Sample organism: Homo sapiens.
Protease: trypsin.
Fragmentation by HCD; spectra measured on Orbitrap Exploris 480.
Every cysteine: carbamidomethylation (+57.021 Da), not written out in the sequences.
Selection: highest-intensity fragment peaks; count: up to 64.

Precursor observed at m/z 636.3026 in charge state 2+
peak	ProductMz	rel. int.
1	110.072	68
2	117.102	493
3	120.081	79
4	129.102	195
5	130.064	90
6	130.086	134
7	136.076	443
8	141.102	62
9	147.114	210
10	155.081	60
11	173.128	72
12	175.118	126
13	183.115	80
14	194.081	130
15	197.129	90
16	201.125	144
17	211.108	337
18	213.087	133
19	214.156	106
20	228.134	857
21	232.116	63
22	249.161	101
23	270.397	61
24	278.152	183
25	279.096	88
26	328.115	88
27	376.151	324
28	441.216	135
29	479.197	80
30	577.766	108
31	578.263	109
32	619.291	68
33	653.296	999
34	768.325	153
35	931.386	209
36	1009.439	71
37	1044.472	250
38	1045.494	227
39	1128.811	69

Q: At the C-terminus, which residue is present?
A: K, lysine.

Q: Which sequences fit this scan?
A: VQLYDPDYMK
Confidence in the match: 99%
Alternative assignments: n/a

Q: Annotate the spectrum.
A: [(129.102, "y1-18"), (130.086, "y1-17"), (136.076, "imm. Y"), (147.114, "y1"), (211.108, "b2-17"), (213.087, "int. DP"), (228.134, "b2"), (278.152, "y2"), (279.096, "int. YD"), (328.115, "int. DPD"), (376.151, "y6-17^2"), (441.216, "y3"), (577.766, "y9-18^2"), (578.263, "y9-18^2 13C"), (653.296, "y5"), (768.325, "y6"), (931.386, "y7"), (1044.472, "y8")]

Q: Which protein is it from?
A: Cytochrome P450 4A11 (CYP4A11, Q02928), residues 97 to 106 (not unique: other genes encoding it, 1).

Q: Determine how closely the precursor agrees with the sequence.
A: Error +0.2 ppm vs. calculated m/z 636.3025.

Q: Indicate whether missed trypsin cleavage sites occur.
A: No, none.